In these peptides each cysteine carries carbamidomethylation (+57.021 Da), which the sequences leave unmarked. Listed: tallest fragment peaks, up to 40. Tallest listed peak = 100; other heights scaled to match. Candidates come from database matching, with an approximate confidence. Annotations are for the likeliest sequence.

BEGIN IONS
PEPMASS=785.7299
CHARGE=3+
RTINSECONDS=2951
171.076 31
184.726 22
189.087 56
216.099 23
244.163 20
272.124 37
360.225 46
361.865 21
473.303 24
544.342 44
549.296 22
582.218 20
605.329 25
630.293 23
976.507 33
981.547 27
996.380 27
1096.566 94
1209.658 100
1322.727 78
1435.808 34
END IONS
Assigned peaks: 360.23 -> y4+ | 473.30 -> y5+ +I | 544.34 -> y6+ +A | 981.55 -> y10+ | 1096.57 -> y11+ +D | 1209.66 -> y12+ +L | 605.33 -> y12++ | 1322.73 -> y13+ +I | 1435.81 -> y14+ +I | 976.51 -> y19++ | 189.09 -> b2+ +ST | 171.08 -> b2-H2O+ | 272.12 -> b3-H2O+ | 216.10 -> int. TN
Sequence: STTNGDSQEIILDSNHVAIGGVK
How sure: fairly confident
Modifications: none | Mass error: -1.5 ppm | Share of listed intensity explained: 81% | From protein: Leukotriene A(4) hydrolase (ASPBRDRAFT_200201, A0A1L9U763) | Organism: Aspergillus brasiliensis | Measured neutral mass: 2354.168 Da

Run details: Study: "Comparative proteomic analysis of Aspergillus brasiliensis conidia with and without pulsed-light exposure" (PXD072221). The biological material was derived from Aspergillus brasiliensis CBS 101740. Conditions of this sample: strain: CBS 101740; material: conidia; treatment: pulsed light; dose: 1.24 J/cm2. The digestion used trypsin. Instrument = Q Exactive HF.